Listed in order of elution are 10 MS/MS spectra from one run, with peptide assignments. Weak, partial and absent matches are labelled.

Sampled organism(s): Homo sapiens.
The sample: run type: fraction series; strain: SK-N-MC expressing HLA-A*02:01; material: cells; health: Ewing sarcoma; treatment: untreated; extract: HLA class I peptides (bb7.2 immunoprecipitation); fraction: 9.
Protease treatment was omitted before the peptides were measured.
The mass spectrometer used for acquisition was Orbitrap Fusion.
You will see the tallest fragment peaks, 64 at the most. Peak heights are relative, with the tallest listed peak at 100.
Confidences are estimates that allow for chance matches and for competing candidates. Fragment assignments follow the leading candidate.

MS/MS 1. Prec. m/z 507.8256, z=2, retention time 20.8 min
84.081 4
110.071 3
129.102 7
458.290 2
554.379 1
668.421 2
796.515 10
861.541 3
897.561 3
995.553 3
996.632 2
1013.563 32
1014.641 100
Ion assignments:
554.38,b5
668.42,b7 +GG
796.52,b8 +K
897.56,b9 +T
1014.64,precursor
84.08,imm K-NH3
Possible identities: {"RVIGKGGKTV": "90%"}
Matched intensity: 70%; Bonds covered: 4 of 9; Order not shown by the fragments: R1-K5

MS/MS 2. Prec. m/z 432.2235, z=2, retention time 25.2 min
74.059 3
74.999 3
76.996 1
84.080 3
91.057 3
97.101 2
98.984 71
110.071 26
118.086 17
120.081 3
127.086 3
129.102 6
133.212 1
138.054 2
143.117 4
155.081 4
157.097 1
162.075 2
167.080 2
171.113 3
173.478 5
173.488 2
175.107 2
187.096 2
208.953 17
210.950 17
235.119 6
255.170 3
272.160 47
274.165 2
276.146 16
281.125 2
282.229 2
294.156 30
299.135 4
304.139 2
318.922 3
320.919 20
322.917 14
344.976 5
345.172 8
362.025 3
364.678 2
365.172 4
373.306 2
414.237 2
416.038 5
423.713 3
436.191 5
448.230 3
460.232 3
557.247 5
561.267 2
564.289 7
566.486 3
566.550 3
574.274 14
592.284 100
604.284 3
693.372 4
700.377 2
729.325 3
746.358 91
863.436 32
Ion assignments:
118.09,y1 +V
175.11,y2 +G
272.16,y3 +P
157.10,b2 +GV
294.16,b3 +H
592.28,b6 +PSN
345.17,b7++ +P
746.36,b8 +G
276.15,b3-H2O
460.23,b5-H2O
574.27,b6-H2O
729.33,b8-NH3
364.68,b8-H2O++
365.17,b8-NH3++
129.10,a2
564.29,a6
423.71,precursor-NH3++
863.44,precursor
127.09,int(PG-CO)
155.08,int(PG)
235.12,int(HP)
281.13,int(PSN-H2O)
299.14,int(PSN)
436.19,int(HPSN)
110.07,imm H
Possible identities: {"GVHPSNPGV": "90%"}
Matched intensity: 65%; Bonds covered: 5 of 8; Order not shown by the fragments: G1-V2, P4-N6

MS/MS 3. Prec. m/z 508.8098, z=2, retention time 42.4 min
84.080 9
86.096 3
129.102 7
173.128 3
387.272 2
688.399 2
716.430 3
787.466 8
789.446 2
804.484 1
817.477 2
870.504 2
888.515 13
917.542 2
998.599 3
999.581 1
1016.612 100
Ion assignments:
387.27,y3 +LRV
716.43,y6 +SIE
787.47,y7 +A
888.52,y8 +T
870.50,y8-H2O
1016.61,precursor
84.08,imm K-NH3
86.10,imm L/I
Possible identities: {"KTASIELRV": "98%"}
Matched intensity: 85%; Bonds covered: 4 of 8; Order not shown by the fragments: S4-E6, L7-V9

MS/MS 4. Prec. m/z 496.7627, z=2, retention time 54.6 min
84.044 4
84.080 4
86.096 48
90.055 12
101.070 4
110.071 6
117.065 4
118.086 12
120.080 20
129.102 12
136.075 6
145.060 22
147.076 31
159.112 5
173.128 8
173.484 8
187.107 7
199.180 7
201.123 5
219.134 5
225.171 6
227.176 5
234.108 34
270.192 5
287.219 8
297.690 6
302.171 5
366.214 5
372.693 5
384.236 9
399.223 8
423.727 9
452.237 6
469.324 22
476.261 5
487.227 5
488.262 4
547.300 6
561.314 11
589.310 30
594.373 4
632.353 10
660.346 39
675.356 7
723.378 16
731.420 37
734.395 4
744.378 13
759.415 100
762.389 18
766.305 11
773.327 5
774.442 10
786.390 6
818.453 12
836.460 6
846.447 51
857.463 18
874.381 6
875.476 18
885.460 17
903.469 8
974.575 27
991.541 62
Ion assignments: none
Possible identities: unassigned
Some peaks fit a peptide that may have been co-isolated: RTFAAQSLV (2+), giving y1 118.09, b4 476.26, b5 547.30, b6 675.36, b7 762.39, b8 875.48

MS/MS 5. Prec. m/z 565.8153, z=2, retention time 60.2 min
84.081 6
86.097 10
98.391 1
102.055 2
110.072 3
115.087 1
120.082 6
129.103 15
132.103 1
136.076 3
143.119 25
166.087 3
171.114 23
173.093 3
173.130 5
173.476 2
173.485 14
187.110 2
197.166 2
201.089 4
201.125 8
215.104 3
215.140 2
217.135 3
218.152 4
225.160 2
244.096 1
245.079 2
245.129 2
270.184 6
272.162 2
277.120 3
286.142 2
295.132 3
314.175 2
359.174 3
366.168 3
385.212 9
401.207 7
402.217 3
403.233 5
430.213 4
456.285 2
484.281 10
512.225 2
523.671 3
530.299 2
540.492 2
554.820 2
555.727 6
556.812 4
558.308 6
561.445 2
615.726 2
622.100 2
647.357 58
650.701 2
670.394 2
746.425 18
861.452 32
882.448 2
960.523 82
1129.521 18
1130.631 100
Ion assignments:
218.15,y2 +KA
403.23,y5 +GGA
647.36,y7 +PF
746.43,y8 +V
861.45,y9 +D
960.52,y10 +V
530.30,y11++ +V
171.11,b2 +AV
270.18,b3 +V
385.21,b4 +D
484.28,b5 +V
201.13,y2-NH3
272.16,y3-NH3
143.12,a2
456.29,a5
556.81,precursor-H2O++
1130.63,precursor
187.11,int(VD-CO)
215.10,int(VD)
217.14,int(PF-CO)
245.13,int(PF)
314.18,int(VVD)
359.17,int(PFGG)
430.21,int(PFGGA)
558.31,int(PFGGAK)
84.08,imm K-NH3
120.08,imm F
Possible identities: {"AVVDVPFGGAKA": "99%"}
Matched intensity: 75%; Bonds covered: 7 of 11; Order not shown by the fragments: P6-F7, G8-A10, K11-A12

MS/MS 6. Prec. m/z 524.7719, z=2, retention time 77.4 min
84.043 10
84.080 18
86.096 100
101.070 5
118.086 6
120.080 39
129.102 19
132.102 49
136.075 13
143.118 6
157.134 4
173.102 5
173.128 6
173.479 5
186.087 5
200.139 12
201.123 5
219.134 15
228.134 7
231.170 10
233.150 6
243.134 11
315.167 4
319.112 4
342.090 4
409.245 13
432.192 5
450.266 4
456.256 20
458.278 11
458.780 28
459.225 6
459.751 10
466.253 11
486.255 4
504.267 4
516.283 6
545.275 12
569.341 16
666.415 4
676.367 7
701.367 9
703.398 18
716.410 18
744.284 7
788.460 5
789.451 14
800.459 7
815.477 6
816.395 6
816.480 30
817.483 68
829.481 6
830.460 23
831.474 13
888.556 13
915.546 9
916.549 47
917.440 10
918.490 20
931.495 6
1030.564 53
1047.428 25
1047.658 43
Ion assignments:
132.10,y1 +I
233.15,y2 +T
504.27,y5 +GVD
228.13,b2 +NI
432.19,b4 +M[+15.9949]G
545.28,b5 +I
701.37,b7 +GV
816.40,b8 +D
917.44,b9 +T
486.26,y5-H2O
200.14,a2
86.10,imm L/I
Possible identities: {"NIM[+15.9949]GIGVDTI": "90%"}
Matched intensity: 23%; Bonds covered: 6 of 9; Order not shown by the fragments: N1-I2, M3-G4, G6-V7

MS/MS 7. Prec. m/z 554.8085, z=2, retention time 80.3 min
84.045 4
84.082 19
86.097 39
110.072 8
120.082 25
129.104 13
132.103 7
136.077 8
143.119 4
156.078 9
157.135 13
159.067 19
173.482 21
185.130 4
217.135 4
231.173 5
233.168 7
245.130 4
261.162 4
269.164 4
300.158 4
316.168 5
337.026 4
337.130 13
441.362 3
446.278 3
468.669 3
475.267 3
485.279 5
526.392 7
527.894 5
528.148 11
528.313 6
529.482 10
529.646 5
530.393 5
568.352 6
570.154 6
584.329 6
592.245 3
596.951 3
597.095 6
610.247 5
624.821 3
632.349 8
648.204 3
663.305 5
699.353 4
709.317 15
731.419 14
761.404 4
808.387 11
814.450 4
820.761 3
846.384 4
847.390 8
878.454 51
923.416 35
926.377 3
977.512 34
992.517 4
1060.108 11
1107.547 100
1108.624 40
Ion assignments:
132.10,y1 +L
231.17,y2 +V
485.28,b5
632.35,b6 +F
731.42,b7 +V
878.45,b8 +M[+15.9949]
977.51,b9 +V
814.45,b8-CH4SO
1108.62,precursor
300.16,int(ALD)
84.08,imm K-NH3
86.10,imm L/I
120.08,imm F
Possible identities: {"KALDGFVM[+15.9949]VL": "90%"}
Matched intensity: 36%; Bonds covered: 5 of 9; Order not shown by the fragments: K1-G5

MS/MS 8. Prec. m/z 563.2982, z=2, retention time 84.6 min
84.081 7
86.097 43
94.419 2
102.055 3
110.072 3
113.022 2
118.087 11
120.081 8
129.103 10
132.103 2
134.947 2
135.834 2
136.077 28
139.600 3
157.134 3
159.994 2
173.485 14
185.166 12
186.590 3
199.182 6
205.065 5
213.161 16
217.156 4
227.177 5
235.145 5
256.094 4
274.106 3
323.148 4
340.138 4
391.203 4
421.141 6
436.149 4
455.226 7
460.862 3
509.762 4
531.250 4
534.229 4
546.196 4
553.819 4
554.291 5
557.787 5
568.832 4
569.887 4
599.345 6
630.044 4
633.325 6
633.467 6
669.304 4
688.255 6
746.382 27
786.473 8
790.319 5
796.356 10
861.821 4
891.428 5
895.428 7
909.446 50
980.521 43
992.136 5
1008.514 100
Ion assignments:
118.09,y1 +V
217.16,y2 +V
213.16,b2 +VL
599.35,b6
746.38,b7 +M[+15.9949]
909.45,b8 +Y
1008.51,b9 +V
895.43,y8-H2O
891.43,b8-H2O
185.17,a2
980.52,a9
554.29,precursor-H2O++
199.18,int(LI-CO)
205.07,int(GM[+15.9949])
227.18,int(LI)
256.09,int(DTG-H2O)
274.11,int(DTG)
421.14,int(DTGM[+15.9949])
86.10,imm L/I
136.08,imm Y
Possible identities: {"VLIDTGM[+15.9949]YVV": "90%"}
Matched intensity: 67%; Bonds covered: 5 of 9; Order not shown by the fragments: V1-L2, I3-G6

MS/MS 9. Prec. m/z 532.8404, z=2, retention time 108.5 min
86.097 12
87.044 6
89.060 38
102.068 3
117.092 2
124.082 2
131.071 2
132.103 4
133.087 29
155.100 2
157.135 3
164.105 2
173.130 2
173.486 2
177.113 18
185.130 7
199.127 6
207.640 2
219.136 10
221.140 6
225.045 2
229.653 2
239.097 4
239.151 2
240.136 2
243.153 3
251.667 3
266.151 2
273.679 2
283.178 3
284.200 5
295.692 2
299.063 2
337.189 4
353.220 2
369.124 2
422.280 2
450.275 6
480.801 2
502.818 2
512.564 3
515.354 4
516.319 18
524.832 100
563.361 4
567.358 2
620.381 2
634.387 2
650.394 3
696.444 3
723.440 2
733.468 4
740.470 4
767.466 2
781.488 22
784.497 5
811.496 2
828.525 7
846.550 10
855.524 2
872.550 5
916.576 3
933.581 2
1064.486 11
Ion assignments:
132.10,y1 +I
219.14,y2 +S
781.49,y8
185.13,b2 +AL
284.20,b3 +V
620.38,b7
733.47,b8 +L
846.55,b9 +I
933.58,b10 +S
157.14,a2
240.14,int(PAA)
266.15,int(PPA)
337.19,int(PPAA)
353.22,int(PAAL)
450.28,int(PPAAL)
563.36,int(PPAALI)
86.10,imm L/I
Possible identities: {"ALVPPAALISI": "90%"}
Matched intensity: 23%; Bonds covered: 6 of 10; Order not shown by the fragments: A1-L2, P4-A7

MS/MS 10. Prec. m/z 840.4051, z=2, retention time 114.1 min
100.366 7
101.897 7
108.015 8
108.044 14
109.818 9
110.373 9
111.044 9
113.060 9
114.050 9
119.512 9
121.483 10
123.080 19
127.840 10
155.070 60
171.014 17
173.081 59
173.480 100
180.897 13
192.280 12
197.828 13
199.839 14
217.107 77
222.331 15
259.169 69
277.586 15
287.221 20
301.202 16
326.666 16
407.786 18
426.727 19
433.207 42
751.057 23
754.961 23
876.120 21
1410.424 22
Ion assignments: none
Possible identities: not identified